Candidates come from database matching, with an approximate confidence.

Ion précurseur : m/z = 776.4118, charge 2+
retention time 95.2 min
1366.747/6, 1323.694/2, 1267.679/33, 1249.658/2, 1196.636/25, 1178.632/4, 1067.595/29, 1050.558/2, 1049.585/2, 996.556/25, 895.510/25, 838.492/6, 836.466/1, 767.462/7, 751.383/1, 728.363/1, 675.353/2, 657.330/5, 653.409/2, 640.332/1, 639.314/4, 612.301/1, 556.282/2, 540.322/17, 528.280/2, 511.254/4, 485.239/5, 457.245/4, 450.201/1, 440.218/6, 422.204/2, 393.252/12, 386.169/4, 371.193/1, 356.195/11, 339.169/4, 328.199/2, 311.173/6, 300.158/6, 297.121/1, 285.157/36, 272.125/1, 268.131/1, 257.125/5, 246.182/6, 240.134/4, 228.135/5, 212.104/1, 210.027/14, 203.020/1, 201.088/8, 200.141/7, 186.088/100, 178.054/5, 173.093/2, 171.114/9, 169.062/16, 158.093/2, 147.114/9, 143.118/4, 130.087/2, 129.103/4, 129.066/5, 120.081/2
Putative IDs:
  GQVAEATGANIFFVK (0.99)
Modifications: none
Formula: C71H110N18O21
Precursor error: -0.2 ppm
Matched intensity: 86%
Cleavages seen: 12 of 14
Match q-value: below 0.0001
Residues whose order the peaks leave open: G1-Q2, A9-N10
Marked peaks:
147.114	y1
246.182	y2
393.252	y3
540.322	y4
653.409	y5
838.492	y7
895.510	y8
996.556	y9
1067.595	y10
1196.636	y11
1267.679	y12
1366.747	y13
186.088	b2
285.157	b3
356.195	b4
485.239	b5
556.282	b6
657.330	b7
129.103	y1-H2O
130.087	y1-NH3
1049.585	y10-H2O
1050.558	y10-NH3
1178.632	y11-H2O
1249.658	y12-H2O
169.062	b2-NH3
268.131	b3-NH3
339.169	b4-NH3
639.314	b7-H2O
158.093	a2
328.199	a4
457.245	a5
528.280	a6
129.066	internal GA
143.118	internal VA-CO
171.114	internal VA
173.093	internal AT
200.141	internal QV-CO
201.088	internal AE
228.135	internal QV
272.125	internal AEA
300.158	internal VAE
371.193	internal VAEA
120.081	imm(F)

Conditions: The protease here was trypsin. MS used: Q Exactive.